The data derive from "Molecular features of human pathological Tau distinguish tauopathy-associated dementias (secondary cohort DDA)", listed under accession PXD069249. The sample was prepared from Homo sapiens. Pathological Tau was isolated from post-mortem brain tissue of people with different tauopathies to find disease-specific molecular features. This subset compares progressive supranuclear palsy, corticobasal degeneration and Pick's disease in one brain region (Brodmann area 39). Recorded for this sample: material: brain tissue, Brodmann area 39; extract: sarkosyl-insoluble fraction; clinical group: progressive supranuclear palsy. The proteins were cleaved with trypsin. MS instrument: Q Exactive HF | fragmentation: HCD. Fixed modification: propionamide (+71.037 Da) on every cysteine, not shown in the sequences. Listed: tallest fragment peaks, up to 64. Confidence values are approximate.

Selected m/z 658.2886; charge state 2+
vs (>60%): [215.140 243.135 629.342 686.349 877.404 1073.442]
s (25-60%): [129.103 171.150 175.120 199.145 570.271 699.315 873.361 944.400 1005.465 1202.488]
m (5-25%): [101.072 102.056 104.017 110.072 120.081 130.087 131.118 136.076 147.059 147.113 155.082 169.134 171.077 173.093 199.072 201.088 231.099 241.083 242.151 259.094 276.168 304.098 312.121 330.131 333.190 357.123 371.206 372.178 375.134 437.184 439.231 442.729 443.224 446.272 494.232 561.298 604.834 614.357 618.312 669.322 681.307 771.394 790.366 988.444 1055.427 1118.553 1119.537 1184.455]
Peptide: IEEACEMYTR, probability 99%
Mods: only the fixed ones
Formula: C54H86N14O20S2
Cleavages seen: 9 of 9
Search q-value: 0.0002
From protein: Beta-soluble NSF attachment protein (NAPB, Q9H115)
Position in protein: 38-47
Order taken from the database: none
Peak identities:
- a2, 215.14
- y8, 1073.44
- b2, 243.14
- y6, 873.36
- y7, 944.40
- y5, 699.32
- y1, 175.12
- y4, 570.27
- y9, 1202.49
- y3, 439.23
- E immonium, 102.06
- b3, 372.18
- Y immonium, 136.08
- y2, 276.17
- y8-H2O, 1055.43
- EE internal, 259.09
- CE internal, 304.10
- EE-CO internal, 231.10
- EA-CO internal, 173.09
- EE-H2O internal, 241.08
- y5-H2O, 681.31
- EEA-H2O internal, 312.12
- EAC internal, 375.13
- EA internal, 201.09
- EEA internal, 330.13
- EAC-H2O internal, 357.12
- y6++, 437.18